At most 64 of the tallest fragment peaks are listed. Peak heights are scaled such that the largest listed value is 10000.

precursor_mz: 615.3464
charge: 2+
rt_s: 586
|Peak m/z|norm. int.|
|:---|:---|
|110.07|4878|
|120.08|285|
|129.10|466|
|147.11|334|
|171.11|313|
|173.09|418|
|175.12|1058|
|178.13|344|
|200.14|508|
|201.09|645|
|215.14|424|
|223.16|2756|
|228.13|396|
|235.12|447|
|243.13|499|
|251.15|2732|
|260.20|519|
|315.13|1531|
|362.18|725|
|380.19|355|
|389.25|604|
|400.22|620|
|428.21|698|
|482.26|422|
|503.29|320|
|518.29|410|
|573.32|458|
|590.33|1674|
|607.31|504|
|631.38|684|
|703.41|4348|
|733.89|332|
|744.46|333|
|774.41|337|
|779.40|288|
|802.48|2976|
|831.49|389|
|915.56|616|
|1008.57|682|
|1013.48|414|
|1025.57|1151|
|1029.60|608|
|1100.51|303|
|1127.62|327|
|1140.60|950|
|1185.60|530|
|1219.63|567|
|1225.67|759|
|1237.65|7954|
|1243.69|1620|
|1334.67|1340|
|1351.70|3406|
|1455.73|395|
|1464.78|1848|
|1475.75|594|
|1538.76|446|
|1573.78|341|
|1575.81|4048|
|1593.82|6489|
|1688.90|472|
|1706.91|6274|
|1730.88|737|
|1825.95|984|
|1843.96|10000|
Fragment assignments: y1 +R (175.12); y4 +TNL (503.29); y5 +S (590.33); y6 +L (703.41); y7 +V (802.48); y8 +L (915.56); y9 +N (1029.60); b2 +AE (201.09); b3 +N (315.13); b4 +L (428.21); a2 (173.09); a4 (400.22)
Ranked matches:
1) AENLVLSTNLR - 0.99
Mods: none
Elemental formula: C52H92N16O18
Error: +0.6 ppm
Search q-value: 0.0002
Measured neutral mass: 1228.678 Da
Residues whose order the peaks leave open: A1-E2, T8-L10

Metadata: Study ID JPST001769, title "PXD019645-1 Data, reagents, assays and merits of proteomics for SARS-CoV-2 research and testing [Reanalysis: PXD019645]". The digesting enzyme was trypsin. MS used: Orbitrap Fusion Lumos.